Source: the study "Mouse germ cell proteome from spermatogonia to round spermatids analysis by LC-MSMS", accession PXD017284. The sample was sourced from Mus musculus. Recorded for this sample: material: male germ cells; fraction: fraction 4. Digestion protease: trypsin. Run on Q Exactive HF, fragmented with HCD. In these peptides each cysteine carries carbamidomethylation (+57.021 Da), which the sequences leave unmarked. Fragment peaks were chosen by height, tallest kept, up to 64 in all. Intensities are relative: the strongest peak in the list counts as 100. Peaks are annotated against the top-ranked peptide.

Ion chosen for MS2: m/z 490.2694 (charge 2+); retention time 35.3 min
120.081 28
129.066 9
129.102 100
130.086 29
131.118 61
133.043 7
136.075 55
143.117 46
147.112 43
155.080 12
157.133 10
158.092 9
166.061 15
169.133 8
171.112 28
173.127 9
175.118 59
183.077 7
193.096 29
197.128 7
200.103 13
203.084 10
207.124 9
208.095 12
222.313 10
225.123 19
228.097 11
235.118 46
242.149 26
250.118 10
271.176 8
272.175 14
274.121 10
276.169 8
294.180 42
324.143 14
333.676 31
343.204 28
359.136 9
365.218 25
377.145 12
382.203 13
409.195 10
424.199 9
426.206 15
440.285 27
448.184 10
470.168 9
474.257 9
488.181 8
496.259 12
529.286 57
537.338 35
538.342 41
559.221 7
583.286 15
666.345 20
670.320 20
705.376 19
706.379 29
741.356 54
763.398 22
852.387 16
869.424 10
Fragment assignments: {"y1": 175.118, "b2": 276.169, "y1-NH3": 158.092, "immonium F": 120.081}
Sequence: KFIEWTR
Posterior probability: 55%